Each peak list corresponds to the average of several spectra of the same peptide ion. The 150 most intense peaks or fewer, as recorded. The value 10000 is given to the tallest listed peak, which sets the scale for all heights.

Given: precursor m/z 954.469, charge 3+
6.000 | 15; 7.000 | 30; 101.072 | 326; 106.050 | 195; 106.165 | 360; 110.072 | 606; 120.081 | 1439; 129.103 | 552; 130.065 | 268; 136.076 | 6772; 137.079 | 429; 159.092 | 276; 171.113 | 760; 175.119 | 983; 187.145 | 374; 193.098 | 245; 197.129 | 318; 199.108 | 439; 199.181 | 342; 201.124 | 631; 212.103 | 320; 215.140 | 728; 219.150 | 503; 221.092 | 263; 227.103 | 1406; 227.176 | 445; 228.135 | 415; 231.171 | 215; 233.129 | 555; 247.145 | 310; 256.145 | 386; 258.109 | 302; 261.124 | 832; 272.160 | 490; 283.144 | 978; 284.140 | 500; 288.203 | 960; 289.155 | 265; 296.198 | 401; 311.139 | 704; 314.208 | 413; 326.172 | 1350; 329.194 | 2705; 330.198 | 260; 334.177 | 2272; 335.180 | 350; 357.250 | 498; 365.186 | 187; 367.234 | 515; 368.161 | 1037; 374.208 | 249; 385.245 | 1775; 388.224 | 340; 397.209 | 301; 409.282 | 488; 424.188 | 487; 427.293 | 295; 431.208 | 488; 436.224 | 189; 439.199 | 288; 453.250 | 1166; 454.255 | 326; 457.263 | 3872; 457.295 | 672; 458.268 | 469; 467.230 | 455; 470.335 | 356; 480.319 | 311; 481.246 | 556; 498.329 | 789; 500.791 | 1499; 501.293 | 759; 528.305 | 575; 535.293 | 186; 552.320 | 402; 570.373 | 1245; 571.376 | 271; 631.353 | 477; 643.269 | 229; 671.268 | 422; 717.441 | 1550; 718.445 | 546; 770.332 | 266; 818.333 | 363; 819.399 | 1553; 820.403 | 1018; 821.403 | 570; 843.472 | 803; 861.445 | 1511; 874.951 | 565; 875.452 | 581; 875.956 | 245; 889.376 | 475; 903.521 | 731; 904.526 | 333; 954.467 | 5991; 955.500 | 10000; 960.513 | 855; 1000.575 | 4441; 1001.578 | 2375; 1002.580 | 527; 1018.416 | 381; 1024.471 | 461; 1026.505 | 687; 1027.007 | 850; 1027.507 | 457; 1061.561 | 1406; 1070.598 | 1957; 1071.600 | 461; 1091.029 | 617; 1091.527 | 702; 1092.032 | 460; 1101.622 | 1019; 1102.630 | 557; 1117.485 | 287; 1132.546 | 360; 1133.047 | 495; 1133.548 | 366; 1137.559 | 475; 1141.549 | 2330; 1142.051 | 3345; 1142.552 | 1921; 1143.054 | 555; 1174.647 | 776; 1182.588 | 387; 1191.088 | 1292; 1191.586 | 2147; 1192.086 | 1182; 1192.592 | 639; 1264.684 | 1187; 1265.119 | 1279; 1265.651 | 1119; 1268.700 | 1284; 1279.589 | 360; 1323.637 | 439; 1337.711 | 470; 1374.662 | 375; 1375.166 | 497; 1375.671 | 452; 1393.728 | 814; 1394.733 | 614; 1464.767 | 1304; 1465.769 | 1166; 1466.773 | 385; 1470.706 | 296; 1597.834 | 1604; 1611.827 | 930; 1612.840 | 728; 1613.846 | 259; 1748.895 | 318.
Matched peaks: Imm-Y = 136.08, p³⁺ = 954.47, y8 = 1000.58, y19²⁺+i = 1142.05, y3 = 329.19, y8+i = 1001.58, y19²⁺ = 1141.55, b3 = 334.18, y20²⁺+i = 1191.59, y19²⁺+2i = 1142.55, y6 = 717.44, y8²⁺ = 500.79, Imm-F = 120.08, y12 = 1464.77, y20²⁺ = 1191.09, y5 = 570.37, y10 = 1264.68, y20²⁺+2i = 1192.09, y12+i = 1465.77, a4 = 453.25, internal GYF = 368.16, y9 = 1101.62, y1 = 175.12, internal YF-CO = 283.14, y13 = 1611.83, y17²⁺+i = 1027.01, y11 = 1393.73, b2 = 171.11, y8²⁺+i = 501.29, y7 = 903.52, y13+i = 1612.84, internal YF = 311.14, y18²⁺+i = 1091.53, y17²⁺ = 1026.51, y20²⁺+3i = 1192.59, internal VT = 201.12, y18²⁺ = 1091.03, y11+i = 1394.73, Imm-H = 110.07, y14²⁺+i = 875.45, y14²⁺ = 874.95, y9+i = 1102.63, b4 = 481.25, y19²⁺+3i = 1143.05, y6+i = 718.45, y8+2i = 1002.58, internal FV-CO = 219.15, internal PW = 284.14, y23²⁺+i = 1375.17, y19-H2O²⁺+i = 1133.05, internal PWF = 431.21, y18²⁺+2i = 1092.03, y17²⁺+2i = 1027.51, internal GYFV = 467.23, y23²⁺+2i = 1375.67, internal TP = 199.11, Imm-Y+i = 137.08, internal PW-CO = 256.15, y12+2i = 1466.77, y23²⁺ = 1374.66, y19-H2O²⁺+2i = 1133.55, y19-H2O²⁺ = 1132.55, b3+i = 335.18, y7+i = 904.53, a4+i = 454.26, y14 = 1748.90, internal FV = 247.15, Imm-W = 159.09, y5+i = 571.38, internal GY = 221.09, y3+i = 330.20, y13+2i = 1613.85, y14²⁺+2i = 875.96, internal GY-CO = 193.10
Peptide call: LGYFVTESSEHFAEYTPWFIKPGR
Match confidence: 99%
Formula: C137H189N31O37
Calculated monoisotopic mass: 2860.3861 Da
Bond coverage: 19 of 23
From protein: Alpha-galactosidase (melA, P06720)
Location: 258-281
Order taken from the database: S8-E10, I20-K21, P22-G23

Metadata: The sample was taken from Escherichia coli. Which fragmentation method? HCD.